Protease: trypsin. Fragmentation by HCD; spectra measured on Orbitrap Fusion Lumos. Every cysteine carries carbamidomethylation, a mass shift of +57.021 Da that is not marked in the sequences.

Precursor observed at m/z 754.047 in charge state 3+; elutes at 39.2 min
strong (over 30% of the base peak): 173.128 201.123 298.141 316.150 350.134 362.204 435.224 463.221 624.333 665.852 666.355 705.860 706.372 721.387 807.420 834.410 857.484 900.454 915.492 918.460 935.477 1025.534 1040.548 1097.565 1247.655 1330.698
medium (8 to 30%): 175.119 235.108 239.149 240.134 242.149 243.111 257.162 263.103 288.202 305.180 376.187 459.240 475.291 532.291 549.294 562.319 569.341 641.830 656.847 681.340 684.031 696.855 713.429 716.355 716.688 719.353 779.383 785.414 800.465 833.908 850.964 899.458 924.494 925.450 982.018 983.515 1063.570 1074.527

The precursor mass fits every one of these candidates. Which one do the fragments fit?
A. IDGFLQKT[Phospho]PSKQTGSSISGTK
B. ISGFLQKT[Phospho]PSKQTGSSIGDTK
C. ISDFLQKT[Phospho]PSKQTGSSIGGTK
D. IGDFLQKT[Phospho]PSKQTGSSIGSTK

Pick C, ISDFLQKT[Phospho]PSKQTGSSIGGTK. A count of matched b and y ions gives 1 for A, 1 for B, 15 for C and 0 for D.

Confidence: 99%
Annotated peaks: 173.128 (a2) | 201.123 (b2) | 235.108 (internal-DF-CO) | 242.149 (internal-LQ) | 257.162 (internal-QK) | 263.103 (internal-DF) | 298.141 (b3-H2O) | 305.180 (y3) | 316.150 (b3) | 350.134 (internal-SDF) | 362.204 (y4) | 376.187 (internal-DFL) | 435.224 (a4) | 459.240 (y10-H2O 2+) | 463.221 (b4) | 475.291 (y5) | 532.291 (y11 2+) | 562.319 (y6) | 624.333 (y13 2+) | 665.852 (y14-H3PO4 2+) | 666.355 (y14-H3PO4 2+ M+1) | 706.372 (y8) | 716.355 (y20 3+) | 716.688 (y20 3+ M+1) | 721.387 (parent-H3PO4 3+) | 807.420 (y9) | 833.908 (y16-H2O 2+) | 834.410 (y16-NH3 2+) | 899.458 (y17 2+) | 915.492 (b8-H3PO4) | 918.460 (y10-NH3) | 935.477 (y10) | 1063.570 (y11) | 1247.655 (y13) | 1330.698 (y14-H3PO4)